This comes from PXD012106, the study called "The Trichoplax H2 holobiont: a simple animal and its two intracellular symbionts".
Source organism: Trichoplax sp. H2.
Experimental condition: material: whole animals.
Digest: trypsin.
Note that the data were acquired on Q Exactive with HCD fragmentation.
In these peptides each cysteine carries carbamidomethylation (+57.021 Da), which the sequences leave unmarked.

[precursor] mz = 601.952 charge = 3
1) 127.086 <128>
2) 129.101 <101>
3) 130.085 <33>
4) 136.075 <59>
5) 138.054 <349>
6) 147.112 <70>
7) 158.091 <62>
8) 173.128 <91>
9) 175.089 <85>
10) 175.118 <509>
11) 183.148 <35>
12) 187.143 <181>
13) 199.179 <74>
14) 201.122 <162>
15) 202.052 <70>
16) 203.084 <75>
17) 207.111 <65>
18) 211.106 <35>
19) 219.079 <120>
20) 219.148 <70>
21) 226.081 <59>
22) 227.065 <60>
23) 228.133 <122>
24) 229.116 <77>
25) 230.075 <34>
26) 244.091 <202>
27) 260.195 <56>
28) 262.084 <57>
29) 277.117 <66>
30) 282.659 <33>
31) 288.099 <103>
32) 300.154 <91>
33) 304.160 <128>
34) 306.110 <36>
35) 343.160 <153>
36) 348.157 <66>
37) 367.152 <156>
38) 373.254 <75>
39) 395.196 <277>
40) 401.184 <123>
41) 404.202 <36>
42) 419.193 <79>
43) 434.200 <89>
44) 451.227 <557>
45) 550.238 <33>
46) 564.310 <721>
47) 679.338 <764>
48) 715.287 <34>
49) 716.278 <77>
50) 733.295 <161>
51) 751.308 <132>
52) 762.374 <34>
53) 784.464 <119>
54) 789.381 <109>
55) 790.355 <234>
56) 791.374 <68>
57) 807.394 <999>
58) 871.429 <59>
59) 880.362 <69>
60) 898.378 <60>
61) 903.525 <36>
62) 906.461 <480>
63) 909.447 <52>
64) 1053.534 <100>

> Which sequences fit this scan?
AM[+15.9949]SIMNSFVQDIFER
Confidence in the match: secure, 99%
Close rivals: none

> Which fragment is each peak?
| m/z | ion |
|---|---|
| 158.091 | y1-NH3 |
| 173.128 | int. SI-CO |
| 175.118 | y1 |
| 201.122 | int. SI |
| 219.079 | b2 |
| 228.133 | int. VQ |
| 229.116 | int. DI |
| 244.091 | int. QD |
| 277.117 | int. FE |
| 282.659 | y4++ |
| 288.099 | b3-H2O |
| 304.160 | y2 |
| 306.110 | b3 |
| 343.160 | int. VQD |
| 348.157 | int. M[+15.9949]SI |
| 395.196 | y6-H2O++ |
| 401.184 | b4-H2O |
| 404.202 | y6++ |
| 419.193 | b4 |
| 434.200 | y3-NH3 |
| 451.227 | y3 |
| 550.238 | b5 |
| 564.310 | y4 |
| 679.338 | y5 |
| 733.295 | b7-H2O |
| 751.308 | b7 |
| 789.381 | y6-H2O |
| 807.394 | y6 |
| 880.362 | b8-H2O |
| 898.378 | b8 |
| 906.461 | y7 |
| 1053.534 | y8 |